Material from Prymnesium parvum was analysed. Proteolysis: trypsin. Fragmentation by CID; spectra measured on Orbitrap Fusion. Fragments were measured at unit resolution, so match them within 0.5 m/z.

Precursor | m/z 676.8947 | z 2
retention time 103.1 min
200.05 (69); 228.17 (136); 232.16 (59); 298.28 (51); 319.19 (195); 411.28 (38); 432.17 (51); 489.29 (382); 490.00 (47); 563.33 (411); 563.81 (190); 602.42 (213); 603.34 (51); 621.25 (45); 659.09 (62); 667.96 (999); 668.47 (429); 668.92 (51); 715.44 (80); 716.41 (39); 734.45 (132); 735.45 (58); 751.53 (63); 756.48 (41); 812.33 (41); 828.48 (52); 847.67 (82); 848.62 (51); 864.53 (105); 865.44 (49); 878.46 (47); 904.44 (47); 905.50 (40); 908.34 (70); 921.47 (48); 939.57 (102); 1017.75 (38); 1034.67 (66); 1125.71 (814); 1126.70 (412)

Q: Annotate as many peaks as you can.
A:
m/z 200.05: a2
m/z 228.17: b2
m/z 232.16: y2
m/z 319.19: y3
m/z 432.17: y4
m/z 489.29: y5
m/z 563.33: y11++
m/z 602.42: y6
m/z 603.34: y6 isotope
m/z 621.25: b6-NH3
m/z 667.96: p-H2O++
m/z 715.44: y7
m/z 716.41: y7 isotope
m/z 734.45: b7-NH3
m/z 735.45: b7-NH3 isotope
m/z 751.53: b7
m/z 828.48: y8
m/z 864.53: b8
m/z 865.44: b8 isotope
m/z 904.44: b9-NH3
m/z 921.47: b9
m/z 939.57: y9-H2O
m/z 1017.75: b10-NH3
m/z 1034.67: b10
m/z 1125.71: y11
m/z 1126.70: y11 isotope

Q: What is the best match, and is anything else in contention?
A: QVPAELILGLSGR - confident, 99%

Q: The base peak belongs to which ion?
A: m/z 667.96 = p-H2O++; the whole peptide after loss of water.

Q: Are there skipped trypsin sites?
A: None.

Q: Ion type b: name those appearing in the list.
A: b2, b7, b8, b9 and b10.